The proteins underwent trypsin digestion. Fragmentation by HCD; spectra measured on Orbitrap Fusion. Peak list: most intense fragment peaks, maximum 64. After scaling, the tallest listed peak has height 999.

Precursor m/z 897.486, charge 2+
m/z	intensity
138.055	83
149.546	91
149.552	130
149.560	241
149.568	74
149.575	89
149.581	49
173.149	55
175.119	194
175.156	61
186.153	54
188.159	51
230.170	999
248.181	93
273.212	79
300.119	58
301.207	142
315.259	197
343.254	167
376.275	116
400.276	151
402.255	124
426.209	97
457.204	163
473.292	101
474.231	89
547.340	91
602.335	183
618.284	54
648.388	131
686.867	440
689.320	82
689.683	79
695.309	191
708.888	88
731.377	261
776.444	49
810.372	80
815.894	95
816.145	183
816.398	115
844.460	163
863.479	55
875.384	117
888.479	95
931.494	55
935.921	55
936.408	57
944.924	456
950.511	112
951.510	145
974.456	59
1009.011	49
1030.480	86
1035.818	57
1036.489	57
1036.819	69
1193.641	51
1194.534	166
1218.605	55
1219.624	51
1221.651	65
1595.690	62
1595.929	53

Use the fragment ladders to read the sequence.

The neutral mass is 1792.957 Da for the 2+ precursor at m/z 897.486.

y-ion ladder, read starting at the C-terminus, from H2O plus a proton (19.018):
y1 376.275: +357.257 = K(+229.16)
y3 547.340: +171.065 = a gap consistent with G + N
y4 648.388: +101.048 = T
y5 776.444: +128.056 = Q
y6 863.479: +87.035 = S
y7 950.511: +87.032 = S
What remains between the final y ion and the whole peptide (MH+)? 843.45 = a gap (residues unknown)

b ladder from the N-terminus, baseline proton = 1.007:
b1 301.207: +300.200 = A with the terminal +229.16
b2 402.255: +101.048 = T
b3 473.292: +71.037 = A
b4 602.335: +129.043 = E
b5 731.377: +129.042 = E
b6 844.460: +113.083 = L/I
b7 931.494: +87.034 = S

From these steps alone: (+229.16)-ATAEELSSQT(171.065 Da)K(+229.16). Each L may be isoleucine.

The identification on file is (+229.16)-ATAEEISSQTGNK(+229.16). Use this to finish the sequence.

GN weighs 171.064, for the gap of 171.065.
Calculated mass 1792.957 Da; observed 1792.957 Da.

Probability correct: 0.99
Fragment assignments: 230.170 is intact tag; 731.377 is b5; 602.335 is b4; 844.460 is b6; 301.207 is b1; 648.388 is y4; 402.255 is b2; 376.275 is y1; 950.511 is y7; 473.292 is b3; 888.479 is precursor-H2O^2+; 547.340 is y3; 273.212 is a1; 931.494 is b7; 863.479 is y6; 776.444 is y5